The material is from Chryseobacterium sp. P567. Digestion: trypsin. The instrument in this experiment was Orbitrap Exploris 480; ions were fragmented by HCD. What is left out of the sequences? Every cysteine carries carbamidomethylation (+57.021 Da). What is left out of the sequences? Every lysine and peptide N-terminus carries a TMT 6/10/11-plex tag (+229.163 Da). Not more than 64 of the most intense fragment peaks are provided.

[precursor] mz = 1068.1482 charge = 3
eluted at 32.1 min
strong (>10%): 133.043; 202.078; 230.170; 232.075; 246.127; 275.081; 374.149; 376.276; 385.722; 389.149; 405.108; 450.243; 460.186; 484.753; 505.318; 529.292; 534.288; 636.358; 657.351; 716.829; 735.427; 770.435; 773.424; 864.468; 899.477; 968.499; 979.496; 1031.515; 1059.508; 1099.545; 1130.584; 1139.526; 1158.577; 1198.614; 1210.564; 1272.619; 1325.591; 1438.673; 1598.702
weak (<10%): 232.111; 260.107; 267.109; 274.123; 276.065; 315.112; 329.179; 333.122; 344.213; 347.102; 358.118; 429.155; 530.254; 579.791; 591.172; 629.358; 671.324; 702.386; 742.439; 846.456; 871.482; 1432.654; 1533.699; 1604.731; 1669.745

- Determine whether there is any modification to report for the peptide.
  No, none.

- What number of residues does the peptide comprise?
  Length: 23 residues.

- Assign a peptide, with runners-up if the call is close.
  #1 NGQQLECVNCTACIDACDEVMEK, probability 0.99

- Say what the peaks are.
  376.276 = y1, 505.318 = y2, 636.358 = y3, 735.427 = y4, 864.468 = y5, 979.496 = y6, 1139.526 = y7, 1210.564 = y8, 1325.591 = y9, 1438.673 = y10, 1598.702 = y11, 1669.745 = y12, 344.213 = b1, 529.292 = b3, 657.351 = b4, 770.435 = b5, 899.477 = b6, 1059.508 = b7, 1158.577 = b8, 1272.619 = b9, 1432.654 = b10, 1533.699 = b11, 1604.731 = b12, 846.456 = y5-H2O, 629.358 = a4, 742.439 = a5, 871.482 = a6, 1031.515 = a7, 1130.584 = a8, 232.075 = internal-AC, 232.111 = internal-CV-CO, 246.127 = internal-CI-CO, 260.107 = internal-CV, 274.123 = internal-CI, 275.081 = internal-NC, 276.065 = internal-CD, 315.112 = internal-CTA-H2O, 333.122 = internal-CTA, 347.102 = internal-DAC, 374.149 = internal-CVN, 389.149 = internal-ECV, 405.108 = internal-CDE, 460.186 = internal-ACID, 133.043 = imm(C(cam)), 230.170 = intact tag